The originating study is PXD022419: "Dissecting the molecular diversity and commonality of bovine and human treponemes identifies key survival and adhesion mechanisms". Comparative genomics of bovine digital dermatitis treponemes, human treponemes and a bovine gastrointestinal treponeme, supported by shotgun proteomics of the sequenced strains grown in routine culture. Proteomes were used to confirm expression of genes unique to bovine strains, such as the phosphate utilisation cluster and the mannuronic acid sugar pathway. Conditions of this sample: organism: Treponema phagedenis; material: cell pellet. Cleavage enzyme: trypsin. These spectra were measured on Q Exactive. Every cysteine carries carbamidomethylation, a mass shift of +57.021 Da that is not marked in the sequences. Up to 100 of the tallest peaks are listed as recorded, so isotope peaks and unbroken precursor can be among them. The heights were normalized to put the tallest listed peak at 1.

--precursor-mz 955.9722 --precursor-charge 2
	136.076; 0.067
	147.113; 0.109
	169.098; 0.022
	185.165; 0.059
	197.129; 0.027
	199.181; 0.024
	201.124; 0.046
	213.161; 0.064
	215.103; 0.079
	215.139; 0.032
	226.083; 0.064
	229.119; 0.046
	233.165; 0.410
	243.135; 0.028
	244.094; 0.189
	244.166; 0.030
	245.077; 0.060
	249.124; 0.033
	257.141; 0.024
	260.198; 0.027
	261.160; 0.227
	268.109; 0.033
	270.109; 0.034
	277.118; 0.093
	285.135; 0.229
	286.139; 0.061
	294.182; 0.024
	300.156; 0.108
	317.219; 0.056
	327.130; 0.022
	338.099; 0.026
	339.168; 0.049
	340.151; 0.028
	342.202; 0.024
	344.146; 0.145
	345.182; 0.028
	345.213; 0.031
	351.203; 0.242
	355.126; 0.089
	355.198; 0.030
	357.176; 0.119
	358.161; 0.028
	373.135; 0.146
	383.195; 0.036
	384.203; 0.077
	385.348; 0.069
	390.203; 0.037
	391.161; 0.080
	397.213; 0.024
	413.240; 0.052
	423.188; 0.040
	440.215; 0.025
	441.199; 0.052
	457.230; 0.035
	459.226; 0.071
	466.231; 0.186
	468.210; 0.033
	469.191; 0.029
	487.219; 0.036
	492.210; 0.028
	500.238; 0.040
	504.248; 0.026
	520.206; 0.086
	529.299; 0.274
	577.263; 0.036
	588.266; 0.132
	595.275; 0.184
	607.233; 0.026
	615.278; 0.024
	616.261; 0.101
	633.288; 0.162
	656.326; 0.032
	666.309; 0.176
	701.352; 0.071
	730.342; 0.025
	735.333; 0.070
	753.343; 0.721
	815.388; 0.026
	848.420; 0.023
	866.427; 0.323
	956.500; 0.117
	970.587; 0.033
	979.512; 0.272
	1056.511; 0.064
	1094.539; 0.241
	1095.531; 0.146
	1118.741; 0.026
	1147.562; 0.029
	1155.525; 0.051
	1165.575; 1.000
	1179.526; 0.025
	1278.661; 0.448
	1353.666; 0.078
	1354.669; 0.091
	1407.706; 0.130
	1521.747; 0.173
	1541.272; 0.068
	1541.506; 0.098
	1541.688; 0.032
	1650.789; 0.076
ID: LFENEIADLISAEN(deam)GFK
P(correct): 99%
Not ruled out: none found
Modifications: deamidation on N14; Formula: C86H131N19O30; Calculated monoisotopic mass: 1909.9309 Da; Precursor mass error: -0.6 ppm; Backbone bonds with an ion: 15 of 16; Neutral mass: 1909.930 Da; Order not shown by the fragments: L1-F2
Fragment assignments: y1 = 147.113, int IS = 201.124, int EI-CO = 215.139, int EN-H2O = 226.083, int DL = 229.119, a2 = 233.165, int EI = 243.135, int EN = 244.094, int EN(deam) = 245.077, int FE-CO = 249.124, b2 = 261.160, int FE = 277.118, y2 = 294.182, int IAD = 300.156, int NEI-H2O = 339.168, int DLI = 342.202, y3 = 351.203, int ENE-H2O = 355.126, int NEI = 357.176, int ENE = 373.135, b3 = 390.203, int FEN = 391.161, int IADL = 413.240, y4 = 466.231, b4-NH3 = 487.219, b4 = 504.248, int FENE = 520.206, y5-H2O = 577.263, y5 = 595.275, b5-H2O = 615.278, b5-NH3 = 616.261, b5 = 633.288, y6 = 666.309, y7-H2O = 735.333, y7 = 753.343, y8-H2O = 848.420, y8 = 866.427, y9 = 979.512, y10 = 1094.539, y11-H2O = 1147.562, y11 = 1165.575, y12 = 1278.661, y13 = 1407.706, y14 = 1521.747, y15 = 1650.789